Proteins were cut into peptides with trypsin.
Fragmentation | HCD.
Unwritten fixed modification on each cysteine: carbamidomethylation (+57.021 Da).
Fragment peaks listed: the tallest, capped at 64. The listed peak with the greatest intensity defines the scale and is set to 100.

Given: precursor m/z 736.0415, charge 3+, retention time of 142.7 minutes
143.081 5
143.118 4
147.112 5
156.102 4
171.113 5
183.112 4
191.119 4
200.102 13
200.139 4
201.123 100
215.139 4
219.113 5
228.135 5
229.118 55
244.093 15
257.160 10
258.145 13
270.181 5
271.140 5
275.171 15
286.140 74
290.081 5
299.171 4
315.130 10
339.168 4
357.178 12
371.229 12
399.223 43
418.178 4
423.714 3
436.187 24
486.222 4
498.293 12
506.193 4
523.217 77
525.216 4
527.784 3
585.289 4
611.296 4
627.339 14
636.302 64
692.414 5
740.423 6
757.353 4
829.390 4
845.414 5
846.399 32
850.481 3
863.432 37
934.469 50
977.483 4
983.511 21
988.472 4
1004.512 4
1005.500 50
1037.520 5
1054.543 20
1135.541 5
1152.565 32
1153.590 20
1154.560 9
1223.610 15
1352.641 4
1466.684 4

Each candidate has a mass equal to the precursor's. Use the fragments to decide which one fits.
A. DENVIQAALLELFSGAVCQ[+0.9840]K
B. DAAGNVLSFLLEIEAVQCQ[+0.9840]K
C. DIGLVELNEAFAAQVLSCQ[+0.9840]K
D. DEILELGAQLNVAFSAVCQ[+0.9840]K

The peptide is DIGLVELNEAFAAQVLSCQ[+0.9840]K (C). Totals of matched b and y ions: 2 for A, 3 for B, 19 for C and 2 for D.

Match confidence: 0.95
Annotated peaks: {"int(AA)": 143.081, "int(IG-CO)": 143.118, "y(1)": 147.112, "int(IG)": 171.113, "int(AF-CO)": 191.119, "int(AQ)": 200.102, "int(LN-CO)": 200.139, "a(2)": 201.123, "int(AF)": 219.113, "int(LN)": 228.135, "b(2)": 229.118, "int(NE)": 244.093, "a(3)": 258.145, "int(GLV)": 270.181, "int(AAQ)": 271.140, "b(3)": 286.140, "int(CQ[+0.9840])": 290.081, "int(AQV)": 299.171, "int(NEA)": 315.130, "int(ELN-H2O)": 339.168, "int(ELN)": 357.178, "a(4)": 371.229, "b(4)": 399.223, "y(3)-H2O": 418.178, "y(3)": 436.187, "int(ELNE)": 486.222, "b(5)": 498.293, "y(4)-NH3": 506.193, "y(4)": 523.217, "b(6)": 627.339, "y(5)": 636.302, "b(7)": 740.423, "y(7)-H2O": 845.414, "y(7)-NH3": 846.399, "y(7)": 863.432, "y(8)": 934.469, "b(9)": 983.511, "y(9)-NH3": 988.472, "y(9)": 1005.500, "b(10)-NH3": 1037.520, "b(10)": 1054.543, "y(10)-NH3": 1135.541, "y(10)": 1152.565, "y(11)": 1223.610, "y(12)": 1352.641, "y(13)": 1466.684}